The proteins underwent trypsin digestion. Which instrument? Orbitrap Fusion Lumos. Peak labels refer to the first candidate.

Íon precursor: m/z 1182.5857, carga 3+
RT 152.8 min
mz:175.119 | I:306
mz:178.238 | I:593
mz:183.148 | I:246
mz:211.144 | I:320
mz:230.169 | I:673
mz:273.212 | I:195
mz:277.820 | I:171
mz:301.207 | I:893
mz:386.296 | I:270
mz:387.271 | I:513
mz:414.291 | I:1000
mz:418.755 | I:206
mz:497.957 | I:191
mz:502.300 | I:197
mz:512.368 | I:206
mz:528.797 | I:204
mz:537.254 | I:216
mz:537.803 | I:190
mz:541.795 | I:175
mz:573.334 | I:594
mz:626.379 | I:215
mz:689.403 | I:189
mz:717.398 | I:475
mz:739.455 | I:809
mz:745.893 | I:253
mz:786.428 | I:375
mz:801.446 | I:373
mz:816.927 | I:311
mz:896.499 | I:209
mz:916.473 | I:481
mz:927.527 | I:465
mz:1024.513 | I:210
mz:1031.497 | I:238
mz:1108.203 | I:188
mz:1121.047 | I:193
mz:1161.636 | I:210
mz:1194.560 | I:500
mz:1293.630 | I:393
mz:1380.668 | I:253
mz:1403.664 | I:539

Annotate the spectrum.
mz,ion
175.119,y1
387.271,y3
502.300,y4
573.334,y5
801.446,y7
916.473,y8
1031.497,y9
1194.560,y10
1293.630,y11
1380.668,y12
717.398,b4
927.527,b6
537.803,b7++
1161.636,b8
745.893,b11++
528.797,b7-H2O++
786.428,b12-H2O++
689.403,a4
183.148,internal-PI-CO
211.144,internal-PI
230.169,tag ion

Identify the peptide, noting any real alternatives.
TEEK[+229.1629]PIFSLDTVASAESMSVYDDIDADVLR
How sure: confident, 99%
Other candidates: -